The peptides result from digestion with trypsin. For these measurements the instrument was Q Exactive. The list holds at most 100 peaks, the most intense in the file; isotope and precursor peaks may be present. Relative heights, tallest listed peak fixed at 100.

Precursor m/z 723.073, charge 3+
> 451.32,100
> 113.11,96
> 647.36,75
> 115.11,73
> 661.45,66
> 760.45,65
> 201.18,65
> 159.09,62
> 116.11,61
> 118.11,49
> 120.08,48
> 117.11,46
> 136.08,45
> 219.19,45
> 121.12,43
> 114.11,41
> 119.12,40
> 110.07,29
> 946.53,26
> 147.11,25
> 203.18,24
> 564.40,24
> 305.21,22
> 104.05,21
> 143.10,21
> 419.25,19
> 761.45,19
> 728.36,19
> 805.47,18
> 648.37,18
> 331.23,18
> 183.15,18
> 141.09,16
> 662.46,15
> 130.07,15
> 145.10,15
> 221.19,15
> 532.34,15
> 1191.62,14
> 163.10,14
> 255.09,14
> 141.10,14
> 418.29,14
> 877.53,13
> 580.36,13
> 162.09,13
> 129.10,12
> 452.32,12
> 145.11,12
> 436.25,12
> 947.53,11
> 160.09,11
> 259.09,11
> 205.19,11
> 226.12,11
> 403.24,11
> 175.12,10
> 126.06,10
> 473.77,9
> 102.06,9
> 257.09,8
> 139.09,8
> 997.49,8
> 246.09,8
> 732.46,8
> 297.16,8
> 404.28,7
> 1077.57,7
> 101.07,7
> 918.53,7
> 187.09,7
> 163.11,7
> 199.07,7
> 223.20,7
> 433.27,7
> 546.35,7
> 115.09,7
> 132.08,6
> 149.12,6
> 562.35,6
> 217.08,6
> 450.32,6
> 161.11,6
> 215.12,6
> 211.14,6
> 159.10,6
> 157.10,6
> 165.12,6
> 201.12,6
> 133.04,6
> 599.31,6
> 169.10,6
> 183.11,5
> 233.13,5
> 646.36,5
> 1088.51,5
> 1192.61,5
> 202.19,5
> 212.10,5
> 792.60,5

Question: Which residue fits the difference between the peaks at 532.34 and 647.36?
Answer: The gap comes to 115.02. The residue that fits is aspartate (D), residue mass 115.03.

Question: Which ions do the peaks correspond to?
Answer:
451.32,y1
564.40,y2
661.45,y3
331.23,y3^2
877.53,y5
419.25,b1
532.34,b2
647.36,b3
760.45,b4
946.53,b5
1077.57,b6
1191.62,b8
732.46,a4
918.53,a5
246.09,MGG internal
102.06,imm E
104.05,imm M
159.09,imm W
305.21,cleaved tag
113.11,tag reporter
114.11,tag reporter
115.11,tag reporter
116.11,tag reporter
117.11,tag reporter
118.11,tag reporter
119.12,tag reporter
121.12,tag reporter
452.32,y1 13C
648.37,b3 13C
662.46,y3 13C
761.45,b4 13C
947.53,b5 13C
1192.61,b8 13C

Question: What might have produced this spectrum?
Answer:
#1 (+304.21)-NIDIWMGGVSEPLK(+304.21), 0.99

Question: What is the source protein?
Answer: Myeloperoxidase (MPO, P05164), residues 639 to 652.

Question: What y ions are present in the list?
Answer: y1, y2, y3 and y5.

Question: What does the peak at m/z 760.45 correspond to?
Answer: Ion: b4. m/z: 760.45. Corresponds to the first 4 residues (NIDI), charge 1+.